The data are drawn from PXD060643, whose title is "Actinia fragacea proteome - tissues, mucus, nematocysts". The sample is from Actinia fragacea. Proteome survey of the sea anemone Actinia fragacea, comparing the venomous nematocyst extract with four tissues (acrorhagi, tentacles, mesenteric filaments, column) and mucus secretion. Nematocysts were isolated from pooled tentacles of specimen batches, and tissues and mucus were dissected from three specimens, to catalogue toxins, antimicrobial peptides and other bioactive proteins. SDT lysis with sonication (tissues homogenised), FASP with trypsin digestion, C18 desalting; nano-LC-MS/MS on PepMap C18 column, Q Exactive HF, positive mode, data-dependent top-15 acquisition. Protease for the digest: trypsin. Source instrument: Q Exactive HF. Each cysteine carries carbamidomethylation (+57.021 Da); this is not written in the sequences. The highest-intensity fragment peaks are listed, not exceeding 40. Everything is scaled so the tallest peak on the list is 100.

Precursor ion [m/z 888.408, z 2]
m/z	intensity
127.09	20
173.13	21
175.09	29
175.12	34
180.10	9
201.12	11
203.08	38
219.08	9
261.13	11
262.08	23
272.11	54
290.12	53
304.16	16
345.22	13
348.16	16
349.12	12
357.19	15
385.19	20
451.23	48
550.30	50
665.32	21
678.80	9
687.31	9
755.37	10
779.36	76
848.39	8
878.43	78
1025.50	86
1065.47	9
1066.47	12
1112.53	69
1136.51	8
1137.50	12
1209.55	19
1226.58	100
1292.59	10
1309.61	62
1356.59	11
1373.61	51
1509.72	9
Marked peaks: y1 +R (175.12), y2 +E (304.16), y3 +F (451.23), y4 +V (550.30), y5 +D (665.32), y6 +N (779.36), y7 +V (878.43), y8 +F (1025.50), y9 +S (1112.53), y10 +N (1226.58), y11 +M[+15.9949] (1373.61), y11²⁺ (687.31), b2 +AM (203.08), b3 +S (290.12), y10-NH3 (1209.55), y11-CH4SO (1309.61), y11-NH3 (1356.59), y11-NH3²⁺ (678.80), y13-CH4SO (1509.72), b3-H2O (272.11), b4-H2O (385.19), a2 (175.09), internal SI-CO (173.13), internal SI (201.12), internal MS (219.08), internal IM[+15.9949] (261.13), internal M[+15.9949]N (262.08), internal SIM[+15.9949] (348.16), internal M[+15.9949]NS (349.12)
Rank 1: AMSIM[+15.9949]NSFVNDVFER 99%
Modified residues: oxidation on M5
Chemical formula: C76H118N20O25S2
Monoisotopic mass: 1774.8018 Da
Share of listed intensity explained: 89%
Bonds covered: 13 of 14
Measured neutral mass: 1774.801 Da
Order not fixed by the main ion series: A1-M2